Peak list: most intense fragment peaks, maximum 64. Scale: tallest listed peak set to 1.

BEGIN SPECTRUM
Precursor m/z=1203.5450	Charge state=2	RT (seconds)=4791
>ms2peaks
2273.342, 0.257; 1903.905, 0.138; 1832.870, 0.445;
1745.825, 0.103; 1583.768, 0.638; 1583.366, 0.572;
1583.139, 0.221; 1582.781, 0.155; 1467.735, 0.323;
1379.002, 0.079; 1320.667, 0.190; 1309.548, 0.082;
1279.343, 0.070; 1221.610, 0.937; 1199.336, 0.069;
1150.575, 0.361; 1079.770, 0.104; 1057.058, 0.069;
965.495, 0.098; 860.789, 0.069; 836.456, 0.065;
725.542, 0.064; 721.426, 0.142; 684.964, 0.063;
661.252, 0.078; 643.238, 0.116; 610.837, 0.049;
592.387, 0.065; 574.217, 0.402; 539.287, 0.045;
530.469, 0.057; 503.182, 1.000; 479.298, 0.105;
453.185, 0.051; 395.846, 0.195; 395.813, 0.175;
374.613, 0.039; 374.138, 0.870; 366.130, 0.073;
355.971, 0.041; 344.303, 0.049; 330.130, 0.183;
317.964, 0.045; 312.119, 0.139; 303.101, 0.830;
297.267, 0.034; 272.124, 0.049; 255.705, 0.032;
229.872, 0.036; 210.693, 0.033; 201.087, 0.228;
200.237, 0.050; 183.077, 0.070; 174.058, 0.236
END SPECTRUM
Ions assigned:
mz,ion
479.30,y4
592.39,y5
721.43,y6
836.46,y7
965.50,y8
1150.58,y10
1221.61,y11
1320.67,y12
1467.74,y13
1582.78,y14
1745.83,y15
1832.87,y16
1903.91,y17
174.06,b1
303.10,b2
374.14,b3
503.18,b4
574.22,b5
661.25,b6
643.24,b6-H2O
183.08,internal-EA-H2O
201.09,internal-EA
272.12,internal-AEA
312.12,internal-EAE-H2O
330.13,internal-EAE
366.13,internal-SYD
First choice: (ac)-MEAEASYDFVANAEDELGFKK
ID confidence: almost certain, 99%
Other contenders: nothing close
Mods: acetylation on the N-terminus | Calculated monoisotopic mass: 2405.0733 Da | Precursor mass error: +0.9 ppm | Intensity explained: 69% | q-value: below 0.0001 | Stretches of unproven order: N12-A13, G18-K21

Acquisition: Organism of origin: Schistosoma mansoni. Enzyme: trypsin.